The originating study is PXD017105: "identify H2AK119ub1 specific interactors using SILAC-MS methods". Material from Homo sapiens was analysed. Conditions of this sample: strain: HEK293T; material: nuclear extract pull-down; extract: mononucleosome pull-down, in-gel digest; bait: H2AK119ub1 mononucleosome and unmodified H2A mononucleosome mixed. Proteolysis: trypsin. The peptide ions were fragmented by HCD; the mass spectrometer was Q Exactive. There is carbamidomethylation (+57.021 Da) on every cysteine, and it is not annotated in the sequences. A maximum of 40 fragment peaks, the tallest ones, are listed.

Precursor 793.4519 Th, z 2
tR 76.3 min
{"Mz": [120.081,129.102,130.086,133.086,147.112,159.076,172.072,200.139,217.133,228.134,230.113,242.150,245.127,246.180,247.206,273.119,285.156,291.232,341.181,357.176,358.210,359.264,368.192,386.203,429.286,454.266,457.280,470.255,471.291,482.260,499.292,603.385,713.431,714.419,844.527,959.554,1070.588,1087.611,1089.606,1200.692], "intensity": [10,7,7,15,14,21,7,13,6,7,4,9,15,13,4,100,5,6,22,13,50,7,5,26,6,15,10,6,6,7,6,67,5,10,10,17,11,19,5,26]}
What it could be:
#1 TGNILQDLQPFLVK (confident)
Modified residues: none
Elemental formula: C73H120N18O21
Calculated mass: 1584.8875 Da
Intensity explained: 83%
Organism: Homo sapiens
Observed mass: 1584.889 Da
Stretches of unproven order: T1-G2, L8-Q9, P10-F11
Peak assignments: 120.081 = imm F; 129.102 = y1-H2O; 130.086 = y1-NH3; 147.112 = y1; 159.076 = b2; 172.072 = GN internal; 200.139 = NI-CO internal; 228.134 = NI internal; 242.150 = LQ internal; 245.127 = a3; 246.180 = y2; 273.119 = b3; 285.156 = GNI internal; 357.176 = LQD internal; 358.210 = a4; 359.264 = y3; 368.192 = b4-H2O; 386.203 = b4; 457.280 = PFLV internal; 482.260 = b5-NH3; 603.385 = y5; 714.419 = y12++; 844.527 = y7; 959.554 = y8; 1070.588 = y9-NH3; 1087.611 = y9; 1200.692 = y10